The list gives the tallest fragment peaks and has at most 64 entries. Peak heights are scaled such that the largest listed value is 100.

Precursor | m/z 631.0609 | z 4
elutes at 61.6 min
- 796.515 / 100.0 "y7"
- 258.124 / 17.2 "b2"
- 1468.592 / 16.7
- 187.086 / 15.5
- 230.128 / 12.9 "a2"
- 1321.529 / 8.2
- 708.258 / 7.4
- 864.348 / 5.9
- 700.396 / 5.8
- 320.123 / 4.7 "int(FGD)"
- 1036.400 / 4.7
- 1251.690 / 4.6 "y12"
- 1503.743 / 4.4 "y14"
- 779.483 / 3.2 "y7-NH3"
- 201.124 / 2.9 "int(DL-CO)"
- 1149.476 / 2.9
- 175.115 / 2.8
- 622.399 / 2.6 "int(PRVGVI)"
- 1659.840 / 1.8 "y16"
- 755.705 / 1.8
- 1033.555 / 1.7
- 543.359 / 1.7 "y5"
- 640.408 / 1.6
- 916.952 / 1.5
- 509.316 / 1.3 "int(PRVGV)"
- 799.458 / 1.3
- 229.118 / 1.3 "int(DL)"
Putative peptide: AWFGDLGDGVHDGGPEDPRVGVIR
Reliability: 90%
Chemical formula: C111H165N33O35 | Theoretical neutral mass: 2520.2146 Da | Error: -0.0 ppm | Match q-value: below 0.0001 | Protein: General stress protein FMN-binding split barrel domain-containing protein (SMACR_00802, A0A8S8ZZU6) | Residues: 187-210 | Protein's organism: Sordaria macrospora | Order taken from the database: A1-W2, F3-D8, G9-V10, H11-D12, G13-D17, P18-R19, V20-R24

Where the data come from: The sample originates from Sordaria macrospora. The sample: strain: R19027 (wild type); genotype: wild type; genome: PRJNA391581; material: mycelium; time: 7 days; medium: BMM liquid medium; method: trypsin digestion, pH 8. Digested with trypsin.